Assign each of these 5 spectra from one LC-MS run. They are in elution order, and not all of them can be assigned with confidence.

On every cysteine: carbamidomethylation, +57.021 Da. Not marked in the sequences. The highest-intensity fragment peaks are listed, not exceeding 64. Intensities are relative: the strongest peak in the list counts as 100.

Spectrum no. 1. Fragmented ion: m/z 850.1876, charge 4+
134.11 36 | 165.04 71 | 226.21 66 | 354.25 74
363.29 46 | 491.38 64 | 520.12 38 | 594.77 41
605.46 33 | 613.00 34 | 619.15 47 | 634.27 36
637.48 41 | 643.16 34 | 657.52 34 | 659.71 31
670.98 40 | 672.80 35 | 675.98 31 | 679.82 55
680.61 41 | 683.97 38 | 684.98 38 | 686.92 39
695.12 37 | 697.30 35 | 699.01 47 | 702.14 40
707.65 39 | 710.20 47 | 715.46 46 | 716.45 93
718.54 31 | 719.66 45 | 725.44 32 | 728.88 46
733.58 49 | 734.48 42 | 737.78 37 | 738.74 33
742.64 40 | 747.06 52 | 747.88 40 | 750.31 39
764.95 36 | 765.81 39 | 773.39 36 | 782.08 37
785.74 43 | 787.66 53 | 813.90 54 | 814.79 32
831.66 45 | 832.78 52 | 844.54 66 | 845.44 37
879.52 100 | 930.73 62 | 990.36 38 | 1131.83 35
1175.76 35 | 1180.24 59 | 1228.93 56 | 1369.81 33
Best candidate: unassigned

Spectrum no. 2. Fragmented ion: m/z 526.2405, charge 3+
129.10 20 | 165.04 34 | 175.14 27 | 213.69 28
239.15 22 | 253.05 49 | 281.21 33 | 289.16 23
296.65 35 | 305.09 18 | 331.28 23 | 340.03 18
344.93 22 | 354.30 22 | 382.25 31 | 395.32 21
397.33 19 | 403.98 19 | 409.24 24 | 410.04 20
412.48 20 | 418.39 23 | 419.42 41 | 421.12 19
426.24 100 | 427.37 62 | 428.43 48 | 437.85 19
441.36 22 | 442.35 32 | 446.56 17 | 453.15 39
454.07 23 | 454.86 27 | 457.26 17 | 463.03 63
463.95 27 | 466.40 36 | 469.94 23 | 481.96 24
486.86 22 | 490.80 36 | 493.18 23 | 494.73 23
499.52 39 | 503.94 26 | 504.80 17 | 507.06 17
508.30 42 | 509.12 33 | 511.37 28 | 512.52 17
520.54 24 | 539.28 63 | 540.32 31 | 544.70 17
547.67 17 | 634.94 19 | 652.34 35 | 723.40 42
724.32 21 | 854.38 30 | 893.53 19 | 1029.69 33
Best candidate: not identified

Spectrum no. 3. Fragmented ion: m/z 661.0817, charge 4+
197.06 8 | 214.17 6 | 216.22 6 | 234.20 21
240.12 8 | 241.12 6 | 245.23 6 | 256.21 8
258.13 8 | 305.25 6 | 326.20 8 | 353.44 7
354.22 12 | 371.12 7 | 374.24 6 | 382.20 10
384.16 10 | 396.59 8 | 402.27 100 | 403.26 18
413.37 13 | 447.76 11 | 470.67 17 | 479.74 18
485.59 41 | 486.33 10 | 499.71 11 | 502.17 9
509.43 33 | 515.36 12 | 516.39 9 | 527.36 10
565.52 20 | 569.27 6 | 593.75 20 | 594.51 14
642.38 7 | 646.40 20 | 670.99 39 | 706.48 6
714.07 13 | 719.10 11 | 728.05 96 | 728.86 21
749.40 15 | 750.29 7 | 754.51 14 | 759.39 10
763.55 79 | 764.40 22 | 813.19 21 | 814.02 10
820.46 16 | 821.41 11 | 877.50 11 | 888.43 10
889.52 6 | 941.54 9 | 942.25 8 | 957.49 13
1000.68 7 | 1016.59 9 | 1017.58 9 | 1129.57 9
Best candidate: GRPAPGFHHGDGPGNAVQEIMIPASK as its M+1 isotope 0.90
Assigned peaks: 234.20 is y2 | 305.25 is y3 | 402.27 is y4 | 515.36 is y5 | 258.13 is y5 2+ | 646.40 is y6 | 759.39 is y7 | 888.43 is y8 | 1016.59 is y9 | 214.17 is b2 | 382.20 is b4 | 240.12 is b5 2+ | 820.46 is b8 | 957.49 is b9 | 1129.57 is b11 | 565.52 is b11 2+ | 642.38 is b13 2+ | 670.99 is b14 2+ | 485.59 is b15 3+ | 763.55 is b16 2+ | 509.43 is b16 3+ | 813.19 is b17 2+ | 941.54 is b19 2+ | 216.22 is y2-H2O | 197.06 is b2-NH3 | 754.51 is b16-H2O 2+ | 354.22 is a4 | 593.75 is b12 2+ or y11 2+ | 719.10 is b15-H2O 2+ or y14-H2O 2+ | 728.05 is y14 2+ or b15 2+ | 403.26 is y4 13C | 821.41 is b8 13C | 889.52 is y8 13C

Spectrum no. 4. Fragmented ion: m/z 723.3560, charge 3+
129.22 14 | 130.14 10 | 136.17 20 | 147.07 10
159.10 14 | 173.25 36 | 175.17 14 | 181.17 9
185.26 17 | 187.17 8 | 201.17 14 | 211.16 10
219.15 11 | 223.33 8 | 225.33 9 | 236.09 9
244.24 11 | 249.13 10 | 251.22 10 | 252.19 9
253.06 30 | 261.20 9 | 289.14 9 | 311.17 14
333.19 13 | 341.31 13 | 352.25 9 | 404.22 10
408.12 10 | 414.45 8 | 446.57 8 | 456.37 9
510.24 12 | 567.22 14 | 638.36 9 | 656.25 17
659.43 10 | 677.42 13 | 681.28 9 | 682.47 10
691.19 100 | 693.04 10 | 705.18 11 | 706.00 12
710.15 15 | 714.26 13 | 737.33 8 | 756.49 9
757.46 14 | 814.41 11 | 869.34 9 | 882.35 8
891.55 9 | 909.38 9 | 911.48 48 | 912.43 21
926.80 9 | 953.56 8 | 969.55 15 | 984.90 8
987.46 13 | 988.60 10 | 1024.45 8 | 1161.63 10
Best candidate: SLDPSRPVTFVSNSNYAADK 0.99
Precursor mass error: -3.9 ppm; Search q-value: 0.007; Protein: Beta-glucuronidase (GUSB, P08236)
Assigned peaks: 147.07 is y1 | 333.19 is y3 | 404.22 is y4 | 567.22 is y5 | 681.28 is y6 | 341.31 is y6 2+ | 882.35 is y8 | 969.55 is y9 | 984.90 is y18 2+ | 201.17 is b2 | 656.25 is b6 | 953.56 is b9 | 244.24 is y2-H2O | 638.36 is b6-H2O | 173.25 is a2 | 136.17 is immonium Y

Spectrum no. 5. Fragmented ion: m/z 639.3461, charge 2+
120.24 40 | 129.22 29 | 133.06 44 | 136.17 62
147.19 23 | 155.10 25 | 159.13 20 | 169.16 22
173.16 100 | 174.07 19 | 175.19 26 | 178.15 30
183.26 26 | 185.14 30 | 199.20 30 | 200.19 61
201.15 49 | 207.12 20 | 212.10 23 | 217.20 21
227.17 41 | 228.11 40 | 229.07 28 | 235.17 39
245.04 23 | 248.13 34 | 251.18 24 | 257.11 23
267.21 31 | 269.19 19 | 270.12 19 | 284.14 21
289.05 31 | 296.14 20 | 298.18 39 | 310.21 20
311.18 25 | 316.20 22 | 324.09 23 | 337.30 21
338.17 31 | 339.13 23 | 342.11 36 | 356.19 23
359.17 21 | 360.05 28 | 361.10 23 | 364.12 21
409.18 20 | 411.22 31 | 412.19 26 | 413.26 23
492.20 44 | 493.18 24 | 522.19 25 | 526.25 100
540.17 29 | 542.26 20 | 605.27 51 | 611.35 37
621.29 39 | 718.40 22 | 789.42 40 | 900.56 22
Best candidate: no reliable match

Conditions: The sample was prepared from Homo sapiens. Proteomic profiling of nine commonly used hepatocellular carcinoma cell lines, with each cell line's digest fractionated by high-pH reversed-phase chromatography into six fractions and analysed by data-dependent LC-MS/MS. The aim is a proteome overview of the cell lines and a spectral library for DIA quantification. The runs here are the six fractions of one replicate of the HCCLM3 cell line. The sample: run type: fraction series; strain: HCCLM3; material: cultured cells; health: hepatocellular carcinoma; medium: DMEM with 10% fetal bovine serum; extract: whole-cell lysate tryptic peptides, high-pH reversed-phase fractionated; fraction: 5. The sample was digested using trypsin. Peptides were fragmented with HCD and the spectra were recorded on Q Exactive HF. Fragment m/z values are accurate only to about 0.5.